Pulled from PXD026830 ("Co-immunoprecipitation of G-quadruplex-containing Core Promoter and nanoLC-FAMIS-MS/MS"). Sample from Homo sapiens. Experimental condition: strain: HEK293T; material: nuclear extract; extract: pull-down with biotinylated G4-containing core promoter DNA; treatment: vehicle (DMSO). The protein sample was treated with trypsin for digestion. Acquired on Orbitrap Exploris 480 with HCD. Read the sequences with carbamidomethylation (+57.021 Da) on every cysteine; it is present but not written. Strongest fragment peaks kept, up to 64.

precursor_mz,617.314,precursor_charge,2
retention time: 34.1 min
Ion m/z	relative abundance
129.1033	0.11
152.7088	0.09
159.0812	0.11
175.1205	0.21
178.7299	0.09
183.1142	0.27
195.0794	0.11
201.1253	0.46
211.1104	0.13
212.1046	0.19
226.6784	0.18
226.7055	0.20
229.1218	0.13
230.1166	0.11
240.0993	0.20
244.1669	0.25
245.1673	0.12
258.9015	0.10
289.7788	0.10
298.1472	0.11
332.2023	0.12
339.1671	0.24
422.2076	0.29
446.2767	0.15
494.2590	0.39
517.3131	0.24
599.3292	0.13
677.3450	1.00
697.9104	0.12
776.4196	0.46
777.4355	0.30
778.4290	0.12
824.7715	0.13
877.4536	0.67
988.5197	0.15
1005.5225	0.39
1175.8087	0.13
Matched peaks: y(1) at 175.12 | y(4) at 446.28 | y(5) at 517.31 | y(6) at 677.35 | y(7) at 776.42 | y(8) at 877.45 | y(9) at 1005.52 | b(2) at 229.12 | y(9)-H2O++ at 494.26 | b(2)-H2O at 211.11 | b(3)-H2O at 339.17 | a(2) at 201.13 | internal QT-H2O at 212.10 | internal QT at 230.12
Possible peptides:
- EVQTVCAGLTR (confidence 0.99)
Mods: only the fixed ones
Molecular formula: C50H88N16O18S
Calculated monoisotopic mass: 1232.6183 Da
Explained intensity: 57%
Protein match: Lysine-specific demethylase 9 (RSBN1, Q5VWQ0)
Observed mass: 1232.613 Da
Order not shown by the fragments: E1-V2, G8-T10